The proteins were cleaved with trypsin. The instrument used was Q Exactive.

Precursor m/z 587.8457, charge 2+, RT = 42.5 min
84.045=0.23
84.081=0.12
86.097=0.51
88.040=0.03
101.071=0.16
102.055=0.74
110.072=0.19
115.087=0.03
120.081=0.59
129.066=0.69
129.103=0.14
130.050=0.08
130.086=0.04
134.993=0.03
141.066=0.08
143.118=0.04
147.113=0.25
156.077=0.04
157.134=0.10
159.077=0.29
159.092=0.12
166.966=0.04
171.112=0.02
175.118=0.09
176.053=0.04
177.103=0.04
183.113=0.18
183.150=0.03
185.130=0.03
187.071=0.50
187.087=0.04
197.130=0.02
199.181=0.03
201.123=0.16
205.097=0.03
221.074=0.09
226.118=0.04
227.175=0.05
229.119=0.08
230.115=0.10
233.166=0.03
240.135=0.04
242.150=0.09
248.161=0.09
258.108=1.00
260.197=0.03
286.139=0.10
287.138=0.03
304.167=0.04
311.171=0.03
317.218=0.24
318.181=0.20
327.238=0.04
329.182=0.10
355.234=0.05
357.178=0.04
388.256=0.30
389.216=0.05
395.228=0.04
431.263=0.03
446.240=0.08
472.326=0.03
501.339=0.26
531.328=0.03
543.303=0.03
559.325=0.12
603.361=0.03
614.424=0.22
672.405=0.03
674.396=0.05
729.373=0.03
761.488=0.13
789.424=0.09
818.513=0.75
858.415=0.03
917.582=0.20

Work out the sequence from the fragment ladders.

Taking the precursor at m/z 587.8457 with its charge of 2+, we get a neutral mass of 1173.677 Da.

Reading from the C-terminal end, the y series starts at water plus a proton (19.018):
y1 147.113: +128.095 = K
y2 260.197: +113.084 = L/I
y3 317.218: +57.021 = G
y4 388.256: +71.038 = A
y5 501.339: +113.083 = L/I
y6 614.424: +113.085 = L/I
y7 761.488: +147.064 = F
y8 818.513: +57.025 = G
y9 917.582: +99.069 = V
The last y ion falls 257.10 short of MH+, which corresponds to a gap that fits A + W, or E + Q (order open)

Reading from the N-terminal end, the b series starts at a proton (1.007):
b? 129.066: +128.059 = a gap that fits Q, or A + G (order open)
b? 258.108: +129.042 = E
b? 357.178: +99.070 = V

From these steps alone: <gap 128.059>EVGFLLAGLK. I and L are not distinguished.

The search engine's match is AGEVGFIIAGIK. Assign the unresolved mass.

Gap 128.059 -> AG (128.059)
Calculated mass 1173.676 Da; observed 1173.677 Da.

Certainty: 99%
Interpreted peaks: E-H2O immonium 84.045, K-NH3 immonium 84.081, L/I immonium 86.097, a2+ 101.071, E immonium 102.055, F immonium 120.081, b2+ 129.066, y1-H2O+ 129.103, y1-NH3+ 130.086, int GI-CO 143.118, y1+ 147.113, int IA-CO 157.134, int GE-CO 159.077, int GI 171.112, int GF-CO 177.103, int IA 185.130, int GE 187.071, int II-CO 199.181, int EV-CO 201.123, int GF 205.097, int II 227.175, int EV 229.119, a3+ 230.115, int IAG 242.150, b3+ 258.108, y2+ 260.197, int GEV 286.139, int VGF 304.167, y3+ 317.218, int GFI 318.181, a4+ 329.182, int IIAG 355.234, b4+ 357.178, y4+ 388.256, int GFII 431.263, y5+ 501.339, y6+ 614.424, y7+ 761.488, y8+ 818.513, y9+ 917.582